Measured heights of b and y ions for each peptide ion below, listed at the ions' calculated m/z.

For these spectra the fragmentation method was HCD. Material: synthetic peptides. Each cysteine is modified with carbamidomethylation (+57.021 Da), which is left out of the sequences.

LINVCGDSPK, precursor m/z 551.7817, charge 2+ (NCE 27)
```text
    989.472 / 6 y(9)
    876.388 / 100 y(8)
    762.345 / 18 y(7)
    663.277 / 34 y(6)
    503.246 / 8 y(5)
    495.240 / 4 y(9)^2
    440.287 / 4 b(4)
    438.698 / 6 y(8)^2
    381.676 / 2 y(7)^2
    341.218 / 16 b(3)
    331.198 / 5 y(3)
    244.166 / 3 y(2)
    227.175 / 23 b(2)
```

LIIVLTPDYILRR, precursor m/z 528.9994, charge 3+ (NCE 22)
```text
    736.453 / 3 y(12)^2
    679.911 / 100 y(11)^2
    623.369 / 31 y(10)^2
    573.835 / 23 y(9)^2
    517.293 / 7 y(8)^2
    466.769 / 2 y(7)^2
    439.328 / 3 b(4)
    340.259 / 5 b(3)
    227.175 / 23 b(2)
```

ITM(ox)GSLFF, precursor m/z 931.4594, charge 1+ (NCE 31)
```text
    766.380 / 16 b(7)
    717.328 / 4 y(6)
    619.312 / 43 b(6)
    513.271 / 6 y(4)
    506.228 / 100 b(5)
    426.239 / 6 y(3)
    419.196 / 33 b(4)
    362.174 / 18 b(3)
    313.155 / 47 y(2)
    215.139 / 27 b(2)
```

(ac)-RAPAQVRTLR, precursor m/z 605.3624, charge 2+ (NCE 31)
```text
    1035.606 / 11 b(9)
    1011.606 / 37 y(9)
    940.569 / 39 y(8)
    665.373 / 11 b(6)
    518.307 / 45 b(9)^2
    506.307 / 22 y(9)^2
    461.764 / 11 b(8)^2
    411.241 / 14 b(7)^2
    389.251 / 16 y(3)
    288.203 / 16 y(2)
    270.156 / 51 b(2)
    199.119 / 100 b(1)
    175.119 / 62 y(1)
```

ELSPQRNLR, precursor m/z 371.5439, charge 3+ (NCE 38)
```text
    686.406 / 2 y(5)
    558.347 / 1 y(4)
    492.291 / 6 y(8)^2
    435.749 / 79 y(7)^2
    413.214 / 2 b(7)^2
    402.246 / 20 y(3)
    392.233 / 100 y(6)^2
    343.706 / 42 y(5)^2
    288.203 / 9 y(2)
    279.677 / 10 y(4)^2
    243.134 / 2 b(2)
    175.119 / 42 y(1)
```